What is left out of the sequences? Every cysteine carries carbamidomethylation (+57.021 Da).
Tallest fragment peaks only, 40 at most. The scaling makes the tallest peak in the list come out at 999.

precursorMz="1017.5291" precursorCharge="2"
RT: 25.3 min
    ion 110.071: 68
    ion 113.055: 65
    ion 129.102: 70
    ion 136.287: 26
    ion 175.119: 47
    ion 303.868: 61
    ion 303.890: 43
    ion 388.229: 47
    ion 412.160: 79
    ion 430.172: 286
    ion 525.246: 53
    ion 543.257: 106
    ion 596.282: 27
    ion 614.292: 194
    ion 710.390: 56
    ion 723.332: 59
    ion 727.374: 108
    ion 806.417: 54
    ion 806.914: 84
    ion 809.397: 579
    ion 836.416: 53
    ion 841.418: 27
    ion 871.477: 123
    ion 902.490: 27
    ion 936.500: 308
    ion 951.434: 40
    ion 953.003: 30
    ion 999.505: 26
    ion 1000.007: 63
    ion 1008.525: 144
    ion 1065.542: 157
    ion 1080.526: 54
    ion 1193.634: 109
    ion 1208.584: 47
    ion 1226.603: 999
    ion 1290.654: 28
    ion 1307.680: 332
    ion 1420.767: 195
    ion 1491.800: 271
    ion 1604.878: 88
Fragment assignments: 175.119: y(1); 388.229: y(4); 936.500: y(9); 1065.542: y(10); 1193.634: y(11); 1307.680: y(12); 1420.767: y(13); 1491.800: y(14); 1604.878: y(15); 871.477: y(16)(2+); 953.003: y(17)(2+); 430.172: b(3); 543.257: b(4); 614.292: b(5); 727.374: b(6); 841.418: b(7); 1290.654: y(12)-NH3; 412.160: b(3)-H2O; 525.246: b(4)-H2O; 596.282: b(5)-H2O; 1008.525: p-H2O(2+); 110.071: immonium H
Top candidate: EYHLAINKEPNSLHGGVR, probability 99%
Molecular formula: C89H140N28O27 | Calculated monoisotopic mass: 2033.0443 Da | Bond coverage: 11 of 17 | Taxon: Homo sapiens | Observed mass: 2033.044 Da | Order taken from the database: P10-H14, G15-V17

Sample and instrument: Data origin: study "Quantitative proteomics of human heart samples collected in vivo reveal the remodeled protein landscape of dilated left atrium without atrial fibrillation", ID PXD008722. The material is from Homo sapiens. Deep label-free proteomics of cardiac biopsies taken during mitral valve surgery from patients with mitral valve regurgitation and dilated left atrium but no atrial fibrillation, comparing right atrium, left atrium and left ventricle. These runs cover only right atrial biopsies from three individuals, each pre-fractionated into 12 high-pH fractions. Proteins were subjected to digestion with trypsin. MS2 spectra: HCD, acquired on Q Exactive.